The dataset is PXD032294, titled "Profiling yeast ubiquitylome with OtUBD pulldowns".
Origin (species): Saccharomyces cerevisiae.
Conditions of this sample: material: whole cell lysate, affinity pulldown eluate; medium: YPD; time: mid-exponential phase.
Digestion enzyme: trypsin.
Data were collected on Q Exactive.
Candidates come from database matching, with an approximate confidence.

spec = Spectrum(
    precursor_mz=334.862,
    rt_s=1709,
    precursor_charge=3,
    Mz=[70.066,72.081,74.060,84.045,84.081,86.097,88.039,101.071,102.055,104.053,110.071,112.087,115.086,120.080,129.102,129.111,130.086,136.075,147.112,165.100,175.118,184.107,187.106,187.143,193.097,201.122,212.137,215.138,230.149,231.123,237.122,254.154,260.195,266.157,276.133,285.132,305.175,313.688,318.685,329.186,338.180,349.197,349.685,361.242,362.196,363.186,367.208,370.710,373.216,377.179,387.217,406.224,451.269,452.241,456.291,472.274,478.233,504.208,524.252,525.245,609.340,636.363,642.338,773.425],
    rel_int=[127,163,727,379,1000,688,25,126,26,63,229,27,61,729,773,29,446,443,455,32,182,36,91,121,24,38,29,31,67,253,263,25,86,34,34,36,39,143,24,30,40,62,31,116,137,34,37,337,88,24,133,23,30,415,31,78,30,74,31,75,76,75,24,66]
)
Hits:
1) TKHFQTIK | 99%
Share of listed intensity explained: 66% | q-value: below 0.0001 | Observed mass: 1001.564 Da | Residues the ladder does not order: F4-Q5
Peak identities: K-NH3 immonium at 84.081, y1-H2O at 129.102, F immonium at 120.080, y1²⁺ at 74.060, L/I immonium at 86.097, y1 at 147.112, y1-NH3 at 130.086, Q-NH3 immonium at 84.045, H immonium at 110.071, y6²⁺ at 387.217, Q immonium at 101.071, internal TI-CO at 187.143, y3 at 361.242, y2 at 260.195, y4-NH3 at 472.274, y5 at 636.363, b2 at 230.149, y6 at 773.425, b3-H2O at 349.197, b3 at 367.208, internal HF at 285.132, b3²⁺ at 184.107, b6-H2O²⁺ at 363.186, internal FQ at 276.133, internal TI at 215.138, precursor-NH3³⁺ at 329.186, y7²⁺ at 451.269, b2-H2O at 212.137, internal FQT at 377.179, y5²⁺ at 318.685, b5 at 642.338